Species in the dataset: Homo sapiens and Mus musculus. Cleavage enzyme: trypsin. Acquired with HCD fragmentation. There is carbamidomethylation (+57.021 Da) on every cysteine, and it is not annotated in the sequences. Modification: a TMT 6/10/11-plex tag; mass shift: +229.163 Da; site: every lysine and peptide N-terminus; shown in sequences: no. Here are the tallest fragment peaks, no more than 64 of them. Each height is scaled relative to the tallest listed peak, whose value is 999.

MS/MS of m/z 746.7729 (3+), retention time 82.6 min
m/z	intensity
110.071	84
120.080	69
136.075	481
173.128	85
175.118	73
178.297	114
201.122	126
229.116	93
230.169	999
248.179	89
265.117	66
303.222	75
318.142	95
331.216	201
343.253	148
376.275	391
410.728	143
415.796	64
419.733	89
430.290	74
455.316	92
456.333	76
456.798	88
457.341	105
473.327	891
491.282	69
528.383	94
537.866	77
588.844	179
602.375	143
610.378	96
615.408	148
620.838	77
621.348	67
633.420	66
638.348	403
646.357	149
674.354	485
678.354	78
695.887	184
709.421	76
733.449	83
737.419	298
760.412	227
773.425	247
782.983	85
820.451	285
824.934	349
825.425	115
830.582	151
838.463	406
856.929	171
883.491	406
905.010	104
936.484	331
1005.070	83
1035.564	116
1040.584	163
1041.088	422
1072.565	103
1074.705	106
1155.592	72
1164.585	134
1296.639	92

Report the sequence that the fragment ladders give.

Precursor (3+) at m/z 746.7729: neutral mass 2237.297 Da.

Reading from the C-terminal end, the y series starts at water plus a proton (19.018):
y1 376.275: +357.257 = K(+229.16)
y2 473.327: +97.052 = P
y3 830.582: +357.255 = K(+229.16)
y5 1074.705: +244.123 = a mass that would fit F + P, or L/I + M
From: last y ion; to: whole peptide (MH+); difference: 1163.60 = a gap (residues unknown)

In the b series, reading runs from the N-terminus and begins at a proton (1.007):
b1 331.216: +330.209 = T with the terminal +229.16
b2 430.290: +99.074 = V
b4 674.354: +244.064 = a mass that would fit D + E
b5 773.425: +99.071 = V
b6 936.484: +163.059 = Y
b7 1035.564: +99.080 = V

Given the precursor mass, the b ion at 1035.564 and the y ion at 1074.705 break bonds that are 129.04 apart: E

Reading, N- to C-terminus: TV<244.064>VYVE<244.123>KPK (unresolved stretches are given as masses).

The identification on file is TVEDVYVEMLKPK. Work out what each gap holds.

244.064 Da is ED, whose residues add up to 244.070.
244.123 Da is ML, whose residues add up to 244.125.
Total: 2237.295 Da calculated, 2237.297 Da from the precursor.

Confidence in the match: 0.99
Ions assigned: 136.08 is Imm-Y | 230.17 is tag ion | 303.22 is a1 | 331.22 is b1 | 376.28 is y1 | 415.80 is y3^2 | 430.29 is b2 | 455.32 is y2-H2O | 473.33 is y2 | 537.87 is y5^2 | 602.38 is y6^2 | 646.36 is a4 | 674.35 is b4 | 733.45 is y8^2 | 773.43 is b5 | 782.98 is y9^2 | 830.58 is y3 | 883.49 is b11^2 | 905.01 is y11^2 | 936.48 is b6 | 1035.56 is b7 | 1074.71 is y5 | 1164.59 is b8